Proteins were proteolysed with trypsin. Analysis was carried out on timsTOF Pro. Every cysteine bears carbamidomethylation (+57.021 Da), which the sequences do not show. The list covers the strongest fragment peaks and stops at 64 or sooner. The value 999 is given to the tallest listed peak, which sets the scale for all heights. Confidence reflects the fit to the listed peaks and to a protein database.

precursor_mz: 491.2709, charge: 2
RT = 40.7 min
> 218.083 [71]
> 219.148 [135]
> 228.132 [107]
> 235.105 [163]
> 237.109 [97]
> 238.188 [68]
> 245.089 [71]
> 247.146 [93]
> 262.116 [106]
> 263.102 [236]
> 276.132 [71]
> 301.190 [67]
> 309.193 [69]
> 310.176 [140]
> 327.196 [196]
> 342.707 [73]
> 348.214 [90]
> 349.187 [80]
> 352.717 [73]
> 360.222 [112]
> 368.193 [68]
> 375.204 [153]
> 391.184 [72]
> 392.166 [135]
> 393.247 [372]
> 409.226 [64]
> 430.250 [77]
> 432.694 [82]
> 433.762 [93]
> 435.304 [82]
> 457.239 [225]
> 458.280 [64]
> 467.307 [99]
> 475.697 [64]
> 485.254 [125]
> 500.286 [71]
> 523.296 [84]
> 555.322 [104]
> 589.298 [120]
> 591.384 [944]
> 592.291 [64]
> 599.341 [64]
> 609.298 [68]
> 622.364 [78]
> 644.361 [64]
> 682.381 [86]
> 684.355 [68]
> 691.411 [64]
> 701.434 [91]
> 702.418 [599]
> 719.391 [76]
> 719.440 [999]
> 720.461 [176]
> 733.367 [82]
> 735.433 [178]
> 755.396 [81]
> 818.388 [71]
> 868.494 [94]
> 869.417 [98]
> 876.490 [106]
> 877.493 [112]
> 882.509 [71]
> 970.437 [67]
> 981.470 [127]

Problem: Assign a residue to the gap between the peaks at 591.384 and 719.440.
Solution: The spacing comes out at 128.056. That corresponds to glutamine (Q), residue mass 128.059.

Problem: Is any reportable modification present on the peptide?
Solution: Nope.

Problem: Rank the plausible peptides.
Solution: DFQVVFVK
Est. probability: 90%

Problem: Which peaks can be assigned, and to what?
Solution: [(719.440, "y6"), (591.384, "y5"), (702.418, "y6-NH3"), (393.247, "y3"), (263.102, "b2"), (235.105, "a2"), (375.204, "internal-FQV"), (589.298, "b5"), (360.222, "y6++"), (228.132, "internal-QV"), (433.762, "y7++"), (245.089, "b2-H2O"), (276.132, "internal-FQ")]

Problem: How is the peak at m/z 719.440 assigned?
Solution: m/z: 719.440 | Ion: y6 | Description: the last 6 residues (QVVFVK), charge 1+

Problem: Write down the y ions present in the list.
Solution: y3, y5, y6 and y7.